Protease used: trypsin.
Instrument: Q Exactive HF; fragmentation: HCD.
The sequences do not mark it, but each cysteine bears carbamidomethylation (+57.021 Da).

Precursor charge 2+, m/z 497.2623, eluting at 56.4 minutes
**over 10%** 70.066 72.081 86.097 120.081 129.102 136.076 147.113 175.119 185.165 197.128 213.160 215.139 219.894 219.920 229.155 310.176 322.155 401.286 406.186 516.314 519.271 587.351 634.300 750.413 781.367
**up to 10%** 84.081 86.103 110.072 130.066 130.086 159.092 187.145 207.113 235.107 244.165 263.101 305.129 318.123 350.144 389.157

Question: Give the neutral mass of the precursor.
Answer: 992.510 Da [(m/z − 1.00728) × 2].

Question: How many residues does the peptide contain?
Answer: Its length is 8 residues.

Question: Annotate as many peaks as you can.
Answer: 175.119 y1, 406.186 y3, 519.271 y4, 634.300 y5, 781.367 y6, 213.160 b2, 318.123 y2-NH3, 389.157 y3-NH3, 185.165 a2, 235.107 int(FD-CO), 263.101 int(FD), 72.081 Imm-V, 86.097 Imm-L/I, 120.081 Imm-F

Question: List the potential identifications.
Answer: LVFDLACR
Chance of being right: 99%
Other candidates: n/a

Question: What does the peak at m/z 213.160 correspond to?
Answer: The ion at m/z 213.160 is b2, corresponding to the first 2 residues (LV), charge 1+.